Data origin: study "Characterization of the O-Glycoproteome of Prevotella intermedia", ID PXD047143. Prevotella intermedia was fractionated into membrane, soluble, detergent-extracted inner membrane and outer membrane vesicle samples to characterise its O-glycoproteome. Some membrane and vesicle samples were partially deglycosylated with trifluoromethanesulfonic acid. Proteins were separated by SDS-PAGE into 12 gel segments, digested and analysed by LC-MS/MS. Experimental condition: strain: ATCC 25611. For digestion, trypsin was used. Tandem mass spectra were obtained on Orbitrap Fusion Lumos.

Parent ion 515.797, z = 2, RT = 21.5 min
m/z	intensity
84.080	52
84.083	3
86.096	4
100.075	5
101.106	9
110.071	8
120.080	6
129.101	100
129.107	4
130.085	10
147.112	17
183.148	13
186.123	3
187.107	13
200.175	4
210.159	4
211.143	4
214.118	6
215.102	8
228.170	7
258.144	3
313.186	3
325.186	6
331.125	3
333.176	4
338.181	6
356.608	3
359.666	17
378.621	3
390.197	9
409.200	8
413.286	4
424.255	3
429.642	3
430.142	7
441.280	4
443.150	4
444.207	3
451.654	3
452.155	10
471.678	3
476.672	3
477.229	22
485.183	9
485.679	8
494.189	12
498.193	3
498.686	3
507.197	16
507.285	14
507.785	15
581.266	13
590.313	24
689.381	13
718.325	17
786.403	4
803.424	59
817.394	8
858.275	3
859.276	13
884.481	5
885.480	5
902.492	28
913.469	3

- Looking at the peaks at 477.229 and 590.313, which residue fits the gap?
  With a residue mass of 113.084, leucine or isoleucine (L/I) matches the gap of 113.084.

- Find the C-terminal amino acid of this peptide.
  The residue is lysine (K).

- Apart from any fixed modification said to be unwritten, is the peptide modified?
  Negative.

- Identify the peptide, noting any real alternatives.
  KVNVLSGGEK (99%)

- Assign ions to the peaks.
  84.080 is imm K-NH3, 86.096 is imm L/I, 101.106 is a1, 129.101 is y1-H2O, 130.085 is y1-NH3, 147.112 is y1, 200.175 is a2, 210.159 is b2-H2O, 211.143 is b2-NH3, 228.170 is b2, 258.144 is y2-H2O, 313.186 is internal VNV, 325.186 is b3-NH3, 331.125 is internal SGGE, 333.176 is y3, 390.197 is y4, 413.286 is a4, 424.255 is b4-NH3, 441.280 is b4, 477.229 is y5, 507.285 is precursor-NH3(2+), 507.785 is precursor-NH3(2+) M+1, 590.313 is y6, 689.381 is y7, 786.403 is y8-NH3, 803.424 is y8, 884.481 is b9, 885.480 is b9 M+1, 902.492 is y9